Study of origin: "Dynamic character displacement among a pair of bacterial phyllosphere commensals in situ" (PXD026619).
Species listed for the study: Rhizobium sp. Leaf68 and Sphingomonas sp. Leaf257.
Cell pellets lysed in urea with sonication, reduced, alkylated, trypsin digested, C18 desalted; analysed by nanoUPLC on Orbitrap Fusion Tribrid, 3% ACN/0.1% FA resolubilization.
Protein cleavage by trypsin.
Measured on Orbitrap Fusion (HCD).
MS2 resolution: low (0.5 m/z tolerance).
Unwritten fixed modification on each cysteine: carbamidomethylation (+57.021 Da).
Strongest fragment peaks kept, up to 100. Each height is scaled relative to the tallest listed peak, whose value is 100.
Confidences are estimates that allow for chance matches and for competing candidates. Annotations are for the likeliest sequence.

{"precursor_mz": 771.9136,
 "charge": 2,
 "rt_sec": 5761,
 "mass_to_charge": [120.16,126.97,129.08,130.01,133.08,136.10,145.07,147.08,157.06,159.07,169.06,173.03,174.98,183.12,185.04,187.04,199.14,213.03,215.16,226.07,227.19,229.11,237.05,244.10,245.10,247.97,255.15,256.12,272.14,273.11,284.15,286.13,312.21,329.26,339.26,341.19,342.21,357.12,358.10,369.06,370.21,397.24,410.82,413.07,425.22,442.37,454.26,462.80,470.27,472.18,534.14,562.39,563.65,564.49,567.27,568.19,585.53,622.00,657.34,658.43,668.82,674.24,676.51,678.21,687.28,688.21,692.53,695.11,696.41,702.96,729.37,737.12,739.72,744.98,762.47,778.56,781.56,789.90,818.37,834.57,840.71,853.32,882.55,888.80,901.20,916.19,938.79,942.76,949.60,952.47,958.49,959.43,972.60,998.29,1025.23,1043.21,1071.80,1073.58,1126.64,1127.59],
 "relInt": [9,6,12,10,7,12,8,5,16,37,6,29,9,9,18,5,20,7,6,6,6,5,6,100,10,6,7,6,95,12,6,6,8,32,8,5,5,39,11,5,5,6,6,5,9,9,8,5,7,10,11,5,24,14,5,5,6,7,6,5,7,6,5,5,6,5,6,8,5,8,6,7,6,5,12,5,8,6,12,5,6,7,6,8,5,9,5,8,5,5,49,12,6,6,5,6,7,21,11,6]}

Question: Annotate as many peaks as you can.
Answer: y1 +R = 174.98, y2 +P = 272.14, y4 +FD = 534.14, y6 +LD = 762.47, y8 +PV = 958.49, y9 +D = 1073.58, b2 +TA = 173.03, b3 +A = 244.10, b4 +I = 357.12, b5 +I = 470.27, b8 +DPV = 781.56, y1-H2O = 157.06, y2-NH3 = 255.15, b3-H2O = 226.07, b4-H2O = 339.26, b6-H2O = 567.27, a2 = 145.07, a4 = 329.26, a5 = 442.37, imm. F = 120.16, b4+i = 358.10, y8+i = 959.43

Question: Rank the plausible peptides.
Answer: TAAIIDPVLDFDPR
Posterior probability: 0.99